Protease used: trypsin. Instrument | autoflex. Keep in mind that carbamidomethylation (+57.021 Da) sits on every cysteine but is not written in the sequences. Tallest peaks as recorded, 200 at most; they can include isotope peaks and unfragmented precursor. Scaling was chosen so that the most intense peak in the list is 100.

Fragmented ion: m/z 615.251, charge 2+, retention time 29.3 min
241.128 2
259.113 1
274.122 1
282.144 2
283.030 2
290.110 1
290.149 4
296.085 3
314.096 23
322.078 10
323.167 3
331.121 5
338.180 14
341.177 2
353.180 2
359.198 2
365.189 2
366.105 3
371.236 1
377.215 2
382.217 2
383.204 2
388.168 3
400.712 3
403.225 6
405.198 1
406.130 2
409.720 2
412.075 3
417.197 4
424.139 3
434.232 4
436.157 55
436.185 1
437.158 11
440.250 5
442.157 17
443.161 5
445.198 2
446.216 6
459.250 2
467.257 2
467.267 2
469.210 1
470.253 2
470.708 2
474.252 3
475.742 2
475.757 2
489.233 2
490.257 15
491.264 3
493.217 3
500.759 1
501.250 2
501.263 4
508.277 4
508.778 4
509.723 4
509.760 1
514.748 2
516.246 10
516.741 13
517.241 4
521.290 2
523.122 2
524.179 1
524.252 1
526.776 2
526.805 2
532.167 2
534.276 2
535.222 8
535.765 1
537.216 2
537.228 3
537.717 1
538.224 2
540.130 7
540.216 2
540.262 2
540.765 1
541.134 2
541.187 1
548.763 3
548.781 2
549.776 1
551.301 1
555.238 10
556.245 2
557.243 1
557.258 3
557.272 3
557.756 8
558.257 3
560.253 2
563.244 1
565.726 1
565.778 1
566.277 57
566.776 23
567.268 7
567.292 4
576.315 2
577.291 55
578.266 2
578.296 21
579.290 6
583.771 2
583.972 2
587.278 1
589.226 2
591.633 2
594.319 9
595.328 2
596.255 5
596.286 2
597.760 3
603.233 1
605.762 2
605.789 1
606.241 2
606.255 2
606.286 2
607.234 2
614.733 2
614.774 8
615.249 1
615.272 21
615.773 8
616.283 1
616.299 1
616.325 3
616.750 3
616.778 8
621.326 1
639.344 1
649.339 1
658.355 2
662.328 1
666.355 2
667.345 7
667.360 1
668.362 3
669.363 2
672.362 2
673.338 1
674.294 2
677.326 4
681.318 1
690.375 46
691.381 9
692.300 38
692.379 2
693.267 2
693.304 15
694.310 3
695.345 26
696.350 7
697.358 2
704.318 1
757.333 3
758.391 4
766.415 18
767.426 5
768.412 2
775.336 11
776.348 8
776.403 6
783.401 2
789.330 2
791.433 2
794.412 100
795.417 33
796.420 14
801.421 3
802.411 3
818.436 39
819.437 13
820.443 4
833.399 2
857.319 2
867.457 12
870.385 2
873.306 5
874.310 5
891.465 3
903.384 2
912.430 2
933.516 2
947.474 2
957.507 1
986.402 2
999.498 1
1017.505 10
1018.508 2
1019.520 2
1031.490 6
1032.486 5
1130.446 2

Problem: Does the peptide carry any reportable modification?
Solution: Yes, the peptide is modified: phosphorylation on S1.

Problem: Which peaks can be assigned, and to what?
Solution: 290.149 = y(2) | 403.225 = y(3) | 490.257 = y(4) | 577.291 = y(5) | 690.375 = y(6) | 818.436 = y(7) | 409.720 = y(7)++ | 947.474 = y(8) | 474.252 = y(8)++ | 283.030 = b(2) | 412.075 = b(3) | 540.130 = b(4) | 672.362 = y(6)-H2O | 673.338 = y(6)-NH3 | 801.421 = y(7)-NH3 | 400.712 = y(7)-H2O++ | 314.096 = b(3)-H3PO4 | 442.157 = b(4)-H3PO4 | 555.238 = b(5)-H3PO4 | 566.277 = precursor-H3PO4++ | 606.255 = precursor-H2O++ | 615.249 = precursor++ | 443.161 = b(4)-H3PO4 iso1 | 491.264 = y(4) iso1 | 556.245 = b(5)-H3PO4 iso1 | 557.243 = b(5)-H3PO4 iso2 | 566.776 = precursor-H3PO4++ iso1 | 578.296 = y(5) iso1 | 691.381 = y(6) iso1 | 692.379 = y(6) iso2 | 819.437 = y(7) iso1 | 820.443 = y(7) iso2

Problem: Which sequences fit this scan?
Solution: S[Phospho]DEQLSSLDR
Certainty: near certain
Competing matches: nothing close

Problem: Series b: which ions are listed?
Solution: b2, b3 and b4.

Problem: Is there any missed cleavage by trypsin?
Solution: Zero missed sites.